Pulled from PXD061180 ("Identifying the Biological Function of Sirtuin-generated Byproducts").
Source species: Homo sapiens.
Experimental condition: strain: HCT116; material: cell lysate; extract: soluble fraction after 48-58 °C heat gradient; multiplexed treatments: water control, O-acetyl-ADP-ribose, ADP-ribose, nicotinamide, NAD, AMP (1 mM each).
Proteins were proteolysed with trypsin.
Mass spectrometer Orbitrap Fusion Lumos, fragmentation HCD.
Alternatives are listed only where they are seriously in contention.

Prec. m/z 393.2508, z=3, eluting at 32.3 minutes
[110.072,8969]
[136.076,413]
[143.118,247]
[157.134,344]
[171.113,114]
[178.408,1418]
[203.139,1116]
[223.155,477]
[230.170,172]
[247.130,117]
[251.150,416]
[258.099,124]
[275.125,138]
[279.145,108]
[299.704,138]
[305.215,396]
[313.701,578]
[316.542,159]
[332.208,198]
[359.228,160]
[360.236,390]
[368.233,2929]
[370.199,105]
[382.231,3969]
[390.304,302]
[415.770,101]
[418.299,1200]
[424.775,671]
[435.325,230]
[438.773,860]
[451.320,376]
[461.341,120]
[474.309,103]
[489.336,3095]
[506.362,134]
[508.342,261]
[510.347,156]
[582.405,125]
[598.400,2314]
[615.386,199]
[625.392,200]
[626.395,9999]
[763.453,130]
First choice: [+304.2071]-LAHHLVAL - 98%
Modified residues: a TMTpro tag on the N-terminus
Monoisotopic mass: 1176.7304 Da
Error: +0.2 ppm
Share of listed intensity explained: 79%
Bonds covered: 6 of 7
Source protein: DNA replication licensing factor MCM4 (MCM4, P33991)
Organism: Homo sapiens
Peptide ends: one end was not made by the enzyme
What each peak is: 626.395 [b3] | 110.072 [imm H] | 382.231 [b4^2] | 489.336 [b2] | 598.400 [a3] | 418.299 [b1] | 203.139 [y2] | 438.773 [b5^2] | 313.701 [b3^2] | 223.155 [HL-CO internal] | 251.150 [HL internal] | 305.215 [intact tag] | 390.304 [a1] | 143.118 [VA-CO internal] | 275.125 [HH internal] | 763.453 [b4] | 461.341 [a2] | 247.130 [HH-CO internal] | 171.113 [VA internal]